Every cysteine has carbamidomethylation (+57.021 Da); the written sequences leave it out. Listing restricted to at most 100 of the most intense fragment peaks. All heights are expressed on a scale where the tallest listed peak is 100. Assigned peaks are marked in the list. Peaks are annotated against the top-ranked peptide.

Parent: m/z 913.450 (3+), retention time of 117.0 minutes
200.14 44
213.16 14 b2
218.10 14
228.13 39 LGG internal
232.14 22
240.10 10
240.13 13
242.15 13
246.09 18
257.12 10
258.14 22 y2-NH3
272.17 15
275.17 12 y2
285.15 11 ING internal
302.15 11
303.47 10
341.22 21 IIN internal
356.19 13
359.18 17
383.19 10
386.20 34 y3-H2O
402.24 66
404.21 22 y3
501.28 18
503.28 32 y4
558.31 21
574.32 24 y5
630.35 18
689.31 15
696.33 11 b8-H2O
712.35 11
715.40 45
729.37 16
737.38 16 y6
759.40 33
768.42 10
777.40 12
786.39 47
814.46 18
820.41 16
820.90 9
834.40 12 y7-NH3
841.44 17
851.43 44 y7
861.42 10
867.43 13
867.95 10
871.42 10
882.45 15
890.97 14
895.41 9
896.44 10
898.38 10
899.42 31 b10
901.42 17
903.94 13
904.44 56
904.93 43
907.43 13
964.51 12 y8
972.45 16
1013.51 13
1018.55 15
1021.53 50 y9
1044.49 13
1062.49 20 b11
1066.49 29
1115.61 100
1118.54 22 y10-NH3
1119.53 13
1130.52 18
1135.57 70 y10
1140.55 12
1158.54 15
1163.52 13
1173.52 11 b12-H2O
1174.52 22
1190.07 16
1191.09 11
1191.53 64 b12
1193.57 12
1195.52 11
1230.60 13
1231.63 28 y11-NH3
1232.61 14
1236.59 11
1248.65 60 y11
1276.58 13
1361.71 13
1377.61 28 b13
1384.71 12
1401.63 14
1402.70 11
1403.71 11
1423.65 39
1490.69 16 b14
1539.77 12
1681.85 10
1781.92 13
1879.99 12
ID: VLGGENGSGQYEWIINGINYAVEQK
Posterior probability: 99%
PTMs: none; Chemical formula: C122H184N32O40; Monoisotopic mass: 2737.3348 Da; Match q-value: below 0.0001; Protein match: Intracellular serine protease (BATR1942_04315, A0ABM5LVQ0); Residues: 118-142; Organism: Bacillus atrophaeus; Precursor neutral mass: 2737.328 Da

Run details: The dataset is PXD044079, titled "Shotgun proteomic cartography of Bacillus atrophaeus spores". Material from Bacillus atrophaeus ATCC 9372 was analysed. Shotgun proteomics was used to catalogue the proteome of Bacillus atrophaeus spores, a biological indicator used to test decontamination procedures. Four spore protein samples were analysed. Proteins were subjected to digestion with trypsin. Spectrometer: Q Exactive HF.